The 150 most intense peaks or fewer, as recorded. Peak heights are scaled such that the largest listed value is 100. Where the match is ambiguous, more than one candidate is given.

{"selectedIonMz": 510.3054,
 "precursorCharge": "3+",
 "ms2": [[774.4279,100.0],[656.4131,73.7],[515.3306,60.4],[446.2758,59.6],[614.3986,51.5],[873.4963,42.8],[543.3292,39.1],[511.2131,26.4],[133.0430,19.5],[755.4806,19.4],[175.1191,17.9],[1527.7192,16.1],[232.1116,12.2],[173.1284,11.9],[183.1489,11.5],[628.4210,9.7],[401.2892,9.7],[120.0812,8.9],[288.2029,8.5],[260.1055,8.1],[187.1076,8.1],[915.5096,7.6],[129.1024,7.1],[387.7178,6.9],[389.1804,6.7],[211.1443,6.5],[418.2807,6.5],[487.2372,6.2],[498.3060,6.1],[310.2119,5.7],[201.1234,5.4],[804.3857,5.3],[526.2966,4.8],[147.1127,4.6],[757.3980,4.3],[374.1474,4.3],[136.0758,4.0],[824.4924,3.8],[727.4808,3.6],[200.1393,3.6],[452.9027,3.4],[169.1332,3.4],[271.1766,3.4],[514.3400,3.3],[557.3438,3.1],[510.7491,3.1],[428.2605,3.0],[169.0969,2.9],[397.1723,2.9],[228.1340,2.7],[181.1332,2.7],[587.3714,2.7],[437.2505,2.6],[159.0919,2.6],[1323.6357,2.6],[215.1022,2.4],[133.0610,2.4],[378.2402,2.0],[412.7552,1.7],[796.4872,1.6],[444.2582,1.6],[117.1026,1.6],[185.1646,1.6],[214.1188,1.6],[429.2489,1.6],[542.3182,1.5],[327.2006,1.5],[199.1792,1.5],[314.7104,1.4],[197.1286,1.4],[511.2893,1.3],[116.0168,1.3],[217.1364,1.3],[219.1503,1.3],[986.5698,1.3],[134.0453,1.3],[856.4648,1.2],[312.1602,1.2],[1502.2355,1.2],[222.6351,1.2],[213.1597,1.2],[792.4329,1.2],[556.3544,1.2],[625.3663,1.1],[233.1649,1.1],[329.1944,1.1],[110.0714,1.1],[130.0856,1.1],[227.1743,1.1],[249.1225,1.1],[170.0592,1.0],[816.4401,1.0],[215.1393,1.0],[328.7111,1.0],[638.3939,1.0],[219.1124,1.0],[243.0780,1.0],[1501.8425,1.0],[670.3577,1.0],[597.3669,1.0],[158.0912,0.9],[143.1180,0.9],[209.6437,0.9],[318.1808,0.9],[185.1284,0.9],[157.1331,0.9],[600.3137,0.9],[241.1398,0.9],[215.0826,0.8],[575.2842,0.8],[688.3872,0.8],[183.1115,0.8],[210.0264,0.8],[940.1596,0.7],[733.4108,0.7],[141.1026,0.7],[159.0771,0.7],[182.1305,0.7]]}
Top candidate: KAFVPIVC[Carbamidomethyl]VNLLR (prob. 0.99)
Calculated mass: 1527.8959 Da; Backbone bonds with an ion: 10 of 12; Neutral mass: 1527.894 Da; Stretches of unproven order: K1-A2, F3-V4
What each peak is:
* 774.4279 = y(6)
* 656.4131 = b(6)
* 515.3306 = y(4)
* 446.2758 = b(4)
* 614.3986 = y(5)
* 873.4963 = y(7)
* 543.3292 = b(5)
* 133.0430 = immonium C(cam)
* 755.4806 = b(7)
* 175.1191 = y(1)
* 232.1116 = internal-VC[Carbamidomethyl]-CO
* 183.1489 = internal-PI-CO
* 628.4210 = a(6)
* 401.2892 = y(3)
* 120.0812 = immonium F
* 288.2029 = y(2)
* 260.1055 = internal-VC[Carbamidomethyl]
* 915.5096 = b(8)
* 387.7178 = y(6)(2+)
* 211.1443 = internal-PI
* 418.2807 = a(4)
* 498.3060 = y(4)-NH3
* 310.2119 = internal-VPI
* 526.2966 = b(5)-NH3
* 757.3980 = y(6)-NH3
* 374.1474 = internal-C[Carbamidomethyl]VN
* 727.4808 = a(7)
* 200.1393 = b(2)
* 169.1332 = internal-VP-CO
* 271.1766 = y(2)-NH3
* 428.2605 = b(4)-H2O
* 228.1340 = internal-NL
* 437.2505 = y(7)(2+)
* 378.2402 = b(7)(2+)
* 185.1646 = internal-IV-CO
* 214.1188 = internal-VN
* 429.2489 = b(4)-NH3
* 542.3182 = y(9)(2+)
* 327.2006 = internal-VNL
* 199.1792 = internal-LL-CO
* 197.1286 = internal-VP
* 134.0453 = immonium C(cam) M+1
* 856.4648 = y(7)-NH3
* 213.1597 = internal-IV
* 329.1944 = b(3)-H2O
* 227.1743 = internal-LL
* 328.7111 = b(6)(2+)
* 219.1124 = internal-AF
* 597.3669 = y(5)-NH3
* 158.0912 = y(1)-NH3
* 318.1808 = internal-AFV
* 183.1115 = b(2)-NH3
* 182.1305 = b(2)-H2O

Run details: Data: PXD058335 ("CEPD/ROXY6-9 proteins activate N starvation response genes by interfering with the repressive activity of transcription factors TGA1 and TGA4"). The sample under study is from Arabidopsis thaliana. Sample conditions: strain: Col-0; material: root; treatment: biotin 150 µM, 1 h; extract: streptavidin pull-down of biotinylated proteins. Digest: trypsin. MS instrument: Q Exactive HF. The software merged each recognised isotope cluster into one peak at charge 1.